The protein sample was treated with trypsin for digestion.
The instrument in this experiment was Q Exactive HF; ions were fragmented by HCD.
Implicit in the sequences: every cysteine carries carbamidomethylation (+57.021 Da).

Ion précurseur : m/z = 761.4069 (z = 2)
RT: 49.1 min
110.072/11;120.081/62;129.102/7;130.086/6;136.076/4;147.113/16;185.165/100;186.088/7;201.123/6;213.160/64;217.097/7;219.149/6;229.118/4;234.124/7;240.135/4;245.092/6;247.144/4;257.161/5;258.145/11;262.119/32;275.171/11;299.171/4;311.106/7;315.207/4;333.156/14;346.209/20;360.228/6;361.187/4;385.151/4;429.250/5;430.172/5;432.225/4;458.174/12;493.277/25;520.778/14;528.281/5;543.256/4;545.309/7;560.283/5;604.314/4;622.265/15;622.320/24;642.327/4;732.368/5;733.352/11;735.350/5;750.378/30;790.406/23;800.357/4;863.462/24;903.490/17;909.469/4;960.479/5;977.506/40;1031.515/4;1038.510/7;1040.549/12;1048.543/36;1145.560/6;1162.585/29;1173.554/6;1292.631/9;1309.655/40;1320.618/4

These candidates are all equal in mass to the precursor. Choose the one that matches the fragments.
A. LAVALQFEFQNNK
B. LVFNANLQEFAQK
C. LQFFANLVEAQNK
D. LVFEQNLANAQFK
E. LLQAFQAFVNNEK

The answer is B.

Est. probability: 99%
Marked peaks: 120.08 (Imm-F) | 129.10 (y1-18) | 130.09 (y1-17) | 147.11 (y1) | 185.17 (a2) | 186.09 (internal-NA) | 213.16 (b2) | 219.15 (internal-VF-28) | 234.12 (internal-FN-28) | 247.14 (internal-VF) | 257.16 (y2-18) | 258.15 (y2-17) | 262.12 (internal-FN) | 275.17 (y2) | 299.17 (internal-ANL) | 333.16 (internal-FNA) | 346.21 (y3) | 360.23 (b3) | 361.19 (internal-VFN) | 432.23 (internal-VFNA) | 493.28 (y4) | 528.28 (b5-17) | 545.31 (b5) | 604.31 (y5-18) | 622.32 (y5) | 642.33 (b6-17) | 732.37 (y6-18) | 733.35 (y6-17) | 750.38 (y6) | 863.46 (y7) | 960.48 (y8-17) | 977.51 (y8) | 1031.52 (y9-17) | 1048.54 (y9) | 1145.56 (y10-17) | 1162.59 (y10) | 1292.63 (y11-17) | 1309.66 (y11)